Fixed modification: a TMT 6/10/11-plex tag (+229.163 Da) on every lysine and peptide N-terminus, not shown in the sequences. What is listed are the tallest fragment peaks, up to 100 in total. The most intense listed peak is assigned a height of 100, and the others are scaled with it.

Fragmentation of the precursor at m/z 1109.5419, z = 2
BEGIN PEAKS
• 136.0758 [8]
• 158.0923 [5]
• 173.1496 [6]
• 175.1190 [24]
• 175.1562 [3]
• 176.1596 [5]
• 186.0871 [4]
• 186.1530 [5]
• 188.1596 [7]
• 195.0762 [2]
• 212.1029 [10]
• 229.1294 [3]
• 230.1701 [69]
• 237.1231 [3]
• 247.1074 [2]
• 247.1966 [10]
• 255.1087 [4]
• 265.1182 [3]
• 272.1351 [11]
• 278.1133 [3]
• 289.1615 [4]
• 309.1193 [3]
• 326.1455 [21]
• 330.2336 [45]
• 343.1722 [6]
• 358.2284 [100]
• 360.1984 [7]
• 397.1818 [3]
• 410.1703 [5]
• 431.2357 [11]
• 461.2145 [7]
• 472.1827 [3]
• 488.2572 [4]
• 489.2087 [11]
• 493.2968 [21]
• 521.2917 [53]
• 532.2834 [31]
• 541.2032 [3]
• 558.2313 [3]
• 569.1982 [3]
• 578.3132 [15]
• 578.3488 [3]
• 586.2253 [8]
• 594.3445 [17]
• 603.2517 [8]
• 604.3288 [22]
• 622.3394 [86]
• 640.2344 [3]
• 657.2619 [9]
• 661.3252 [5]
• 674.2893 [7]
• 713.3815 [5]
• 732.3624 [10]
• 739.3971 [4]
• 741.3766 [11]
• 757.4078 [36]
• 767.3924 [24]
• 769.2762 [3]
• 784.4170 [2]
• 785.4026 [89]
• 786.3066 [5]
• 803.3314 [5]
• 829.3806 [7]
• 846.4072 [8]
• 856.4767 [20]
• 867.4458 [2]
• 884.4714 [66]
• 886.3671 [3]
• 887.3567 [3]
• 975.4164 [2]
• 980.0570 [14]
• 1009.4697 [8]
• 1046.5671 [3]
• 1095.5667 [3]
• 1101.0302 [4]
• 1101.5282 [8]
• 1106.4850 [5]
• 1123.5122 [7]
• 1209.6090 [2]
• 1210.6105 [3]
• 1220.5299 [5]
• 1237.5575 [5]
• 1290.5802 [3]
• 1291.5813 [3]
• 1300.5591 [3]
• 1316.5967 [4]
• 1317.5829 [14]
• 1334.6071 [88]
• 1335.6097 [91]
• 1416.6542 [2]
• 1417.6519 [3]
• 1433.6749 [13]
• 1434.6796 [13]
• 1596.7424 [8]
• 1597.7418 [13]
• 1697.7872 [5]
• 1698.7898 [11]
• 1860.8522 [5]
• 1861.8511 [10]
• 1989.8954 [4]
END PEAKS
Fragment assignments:
| m/z | ion |
|---|---|
| 175.1190 | y1 +R |
| 289.1615 | y2 +N |
| 360.1984 | y3 +A |
| 431.2357 | y4 +A |
| 532.2834 | y5 +T |
| 661.3252 | y6 +E |
| 732.3624 | y7 +A |
| 846.4072 | y8 +N |
| 1009.4697 | y9 +Y |
| 1123.5122 | y10 +N |
| 1237.5575 | y11 +N |
| 1334.6071 | y12 +P |
| 1433.6749 | y13 +V |
| 1596.7424 | y14 +Y |
| 1697.7872 | y15 +T |
| 1860.8522 | y16 +Y |
| 358.2284 | b1 +Q |
| 521.2917 | b2 +Y |
| 622.3394 | b3 +T |
| 785.4026 | b4 +Y |
| 884.4714 | b5 +V |
| 1095.5667 | b7 +PN |
| 1209.6090 | b8 +N |
| 158.0923 | y1-NH3 |
| 272.1351 | y2-NH3 |
| 343.1722 | y3-NH3 |
| 829.3806 | y8-NH3 |
| 1106.4850 | y10-NH3 |
| 1220.5299 | y11-NH3 |
| 1316.5967 | y12-H2O |
| 1317.5829 | y12-NH3 |
| 1416.6542 | y13-NH3 |
| 604.3288 | b3-H2O |
| 767.3924 | b4-H2O |
| 867.4458 | b5-NH3 |
| 330.2336 | a1 |
| 493.2968 | a2 |
| 594.3445 | a3 |
| 757.4078 | a4 |
| 856.4767 | a5 |
| 1101.0302 | precursor-NH3++ |
| 186.0871 | int(NA) |
| 212.1029 | int(PN) |
| 237.1231 | int(YT-CO) |
| 247.1074 | int(YT-H2O) |
| 265.1182 | int(YT) |
| 278.1133 | int(NY) |
| 326.1455 | int(PNN) |
| 489.2087 | int(PNNY) |
| 603.2517 | int(PNNYN) |
| 674.2893 | int(PNNYNA) |
| 136.0758 | imm Y |
| 230.1701 | intact tag |
| 1101.5282 | precursor-NH3++ isotope |
| 1210.6105 | b8 isotope |
| 1335.6097 | y12 isotope |
| 1417.6519 | y13-NH3 isotope |
| 1434.6796 | y13 isotope |
| 1597.7418 | y14 isotope |
| 1861.8511 | y16 isotope |
Best match: QYTYVPNNYNAETAANR (confidence 99%)
Chemical formula: C94[13C]4H145N26[15N]O32; Mass error: +1.8 ppm; Intensity explained: 85%; Bond coverage: 16 of 16; Observed mass: 2217.069 Da

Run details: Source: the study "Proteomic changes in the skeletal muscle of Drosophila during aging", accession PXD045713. Origin (species): Drosophila melanogaster. Sample details: run type: fraction series; strain: w1118; material: thorax (skeletal muscle), male; mixed conditions: age 1 week and 8 weeks; fraction: 14. The digesting enzyme was trypsin. Fragmentation by HCD; spectra measured on Orbitrap Fusion.